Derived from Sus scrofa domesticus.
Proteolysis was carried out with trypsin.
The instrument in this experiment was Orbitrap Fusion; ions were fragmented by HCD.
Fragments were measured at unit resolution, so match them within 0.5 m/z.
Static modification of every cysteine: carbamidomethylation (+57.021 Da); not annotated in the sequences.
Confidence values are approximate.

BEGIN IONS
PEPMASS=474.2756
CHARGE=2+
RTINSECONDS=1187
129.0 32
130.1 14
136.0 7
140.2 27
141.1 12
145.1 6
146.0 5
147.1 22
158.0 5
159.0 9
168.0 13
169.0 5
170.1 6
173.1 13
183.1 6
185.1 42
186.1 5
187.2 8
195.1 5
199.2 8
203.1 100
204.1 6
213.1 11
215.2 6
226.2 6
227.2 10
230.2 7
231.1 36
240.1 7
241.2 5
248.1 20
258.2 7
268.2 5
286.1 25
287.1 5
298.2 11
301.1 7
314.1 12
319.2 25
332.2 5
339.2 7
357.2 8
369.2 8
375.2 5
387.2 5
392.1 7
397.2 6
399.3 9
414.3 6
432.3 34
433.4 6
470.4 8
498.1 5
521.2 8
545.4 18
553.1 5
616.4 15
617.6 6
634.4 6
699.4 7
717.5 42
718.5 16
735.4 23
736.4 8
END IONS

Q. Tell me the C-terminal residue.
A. It is lysine (K).

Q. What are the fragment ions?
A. 147.1 = y1 | 248.1 = y2 | 319.2 = y3 | 432.3 = y4 | 545.4 = y5 | 616.4 = y6 | 717.5 = y7 | 231.1 = b2 | 332.2 = b3 | 129.0 = y1-H2O | 230.2 = y2-H2O | 414.3 = y4-H2O | 699.4 = y7-H2O | 213.1 = b2-H2O | 314.1 = b3-H2O | 203.1 = a2 | 375.2 = a4 | 433.4 = y4 M+1 | 617.6 = y6 M+1 | 718.5 = y7 M+1

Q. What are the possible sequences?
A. TETAILATK, high

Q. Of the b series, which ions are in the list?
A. b2 and b3.

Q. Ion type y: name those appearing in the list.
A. y1, y2, y3, y4, y5, y6 and y7.